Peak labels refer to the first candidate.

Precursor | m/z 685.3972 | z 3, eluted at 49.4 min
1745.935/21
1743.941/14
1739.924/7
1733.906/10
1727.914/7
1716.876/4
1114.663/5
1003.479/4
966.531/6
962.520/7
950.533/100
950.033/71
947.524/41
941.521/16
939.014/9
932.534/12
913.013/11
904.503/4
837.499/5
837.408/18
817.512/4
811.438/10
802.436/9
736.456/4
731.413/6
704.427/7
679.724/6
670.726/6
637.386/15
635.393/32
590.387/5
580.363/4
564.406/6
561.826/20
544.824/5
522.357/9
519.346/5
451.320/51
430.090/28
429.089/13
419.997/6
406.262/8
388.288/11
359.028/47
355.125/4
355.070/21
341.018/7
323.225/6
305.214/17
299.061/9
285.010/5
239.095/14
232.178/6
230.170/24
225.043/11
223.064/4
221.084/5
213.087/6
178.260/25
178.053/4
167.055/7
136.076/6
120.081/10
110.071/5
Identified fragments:
451.320	y(1)
580.363	y(2)
637.386	y(3)
736.456	y(4)
837.499	y(5)
561.826	y(7)²⁺
406.262	b(1)
519.346	b(2)
590.387	b(3)
704.427	b(4)
817.512	b(5)
932.534	b(6)
544.824	b(7)²⁺
802.436	b(12)²⁺
679.724	precursor-NH3³⁺
305.214	tag ion
Leading candidate: [TMTpro]-TLANLDRETVGEK[TMTpro] 99%
Calculated monoisotopic mass: 2053.1665 Da; Error: +1.6 ppm; Intensity explained: 20%; Bonds covered: 12 of 12; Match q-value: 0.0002; Protein: Protein SERAC1 (Serac1, Q3U213)

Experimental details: The sample was taken from Mus musculus. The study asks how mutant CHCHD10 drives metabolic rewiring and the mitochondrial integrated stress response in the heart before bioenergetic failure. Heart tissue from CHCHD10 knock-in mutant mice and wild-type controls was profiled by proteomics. Conditions of this sample: material: heart. Protease: trypsin. Fragmentation by HCD; spectra measured on Orbitrap Fusion Lumos.